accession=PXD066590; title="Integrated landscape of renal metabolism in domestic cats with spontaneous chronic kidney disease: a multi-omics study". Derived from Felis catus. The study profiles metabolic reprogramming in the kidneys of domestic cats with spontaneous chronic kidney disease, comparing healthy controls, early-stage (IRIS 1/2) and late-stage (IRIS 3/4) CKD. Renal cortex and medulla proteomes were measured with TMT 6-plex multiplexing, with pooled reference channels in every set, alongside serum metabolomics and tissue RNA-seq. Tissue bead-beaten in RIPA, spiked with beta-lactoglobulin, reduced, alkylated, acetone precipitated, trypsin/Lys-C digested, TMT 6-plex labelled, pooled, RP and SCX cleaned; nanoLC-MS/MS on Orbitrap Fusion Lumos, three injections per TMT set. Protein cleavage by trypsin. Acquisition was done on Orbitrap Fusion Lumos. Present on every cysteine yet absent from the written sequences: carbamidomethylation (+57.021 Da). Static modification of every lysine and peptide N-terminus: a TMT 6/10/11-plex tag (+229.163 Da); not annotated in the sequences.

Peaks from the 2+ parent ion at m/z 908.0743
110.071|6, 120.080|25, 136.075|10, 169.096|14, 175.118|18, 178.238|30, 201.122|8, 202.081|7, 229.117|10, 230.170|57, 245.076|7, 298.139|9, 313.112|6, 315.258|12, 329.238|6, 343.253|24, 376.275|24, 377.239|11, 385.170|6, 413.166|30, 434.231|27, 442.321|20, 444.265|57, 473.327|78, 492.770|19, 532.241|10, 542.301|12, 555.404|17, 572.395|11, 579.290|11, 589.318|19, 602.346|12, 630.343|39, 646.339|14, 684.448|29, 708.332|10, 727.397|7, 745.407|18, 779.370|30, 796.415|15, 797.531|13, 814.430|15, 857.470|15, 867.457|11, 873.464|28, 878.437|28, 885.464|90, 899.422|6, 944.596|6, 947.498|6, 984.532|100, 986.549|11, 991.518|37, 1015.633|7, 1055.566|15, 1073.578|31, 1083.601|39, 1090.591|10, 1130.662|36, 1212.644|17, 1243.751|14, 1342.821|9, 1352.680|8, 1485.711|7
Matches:
- IVLELFADIVPK: 99%
PTMs: only the fixed ones; Chemical formula: C82[13C]8H149N15[15N]2O21; Theoretical neutral mass: 1814.1323 Da; Mass error: +1.0 ppm; Source protein: Peptidyl-prolyl cis-trans isomerase D (PPID, G3XEW7); Neutral mass: 1814.134 Da
Matched peaks:
  376.275 y1+
  473.327 y2+
  572.395 y3+
  343.253 b1+
  442.321 b2+
  555.404 b3+
  684.448 b4+
  797.531 b5+
  944.596 b6+
  1015.633 b7+
  1130.662 b8+
  1243.751 b9+
  1342.821 b10+
  315.258 a1+
  120.080 immonium F
  230.170 tag ion